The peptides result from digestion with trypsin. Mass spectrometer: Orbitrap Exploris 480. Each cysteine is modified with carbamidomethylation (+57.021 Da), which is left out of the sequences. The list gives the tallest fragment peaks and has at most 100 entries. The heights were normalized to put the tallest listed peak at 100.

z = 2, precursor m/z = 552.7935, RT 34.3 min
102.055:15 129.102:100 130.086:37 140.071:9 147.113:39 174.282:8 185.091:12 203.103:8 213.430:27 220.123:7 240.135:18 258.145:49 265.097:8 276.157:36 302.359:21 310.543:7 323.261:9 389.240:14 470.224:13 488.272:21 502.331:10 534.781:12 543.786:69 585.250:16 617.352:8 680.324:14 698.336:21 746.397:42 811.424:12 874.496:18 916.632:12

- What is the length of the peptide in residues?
  Peptide length = 9 residues.

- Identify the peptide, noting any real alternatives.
  ETKEDLIEK
P(correct): 0.99
Alternatives: nothing close

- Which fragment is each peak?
  y1-H2O = 129.102; p-H2O++ = 543.786; y2-H2O = 258.145; y6 = 746.397; y1 = 147.113; y1-NH3 = 130.086; y2 = 276.157; b6-H2O = 698.336; y8++ = 488.272; y7 = 874.496; b5-H2O = 585.250; a1 = 102.055; y3 = 389.240; b4-H2O = 470.224; b7-H2O = 811.424; y4 = 502.331; a2 = 203.103; y5 = 617.352

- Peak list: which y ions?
  y1, y2, y3, y4, y5, y6, y7 and y8.

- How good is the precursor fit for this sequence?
  The theoretical m/z is 552.7928, which gives an error of +1.3 ppm.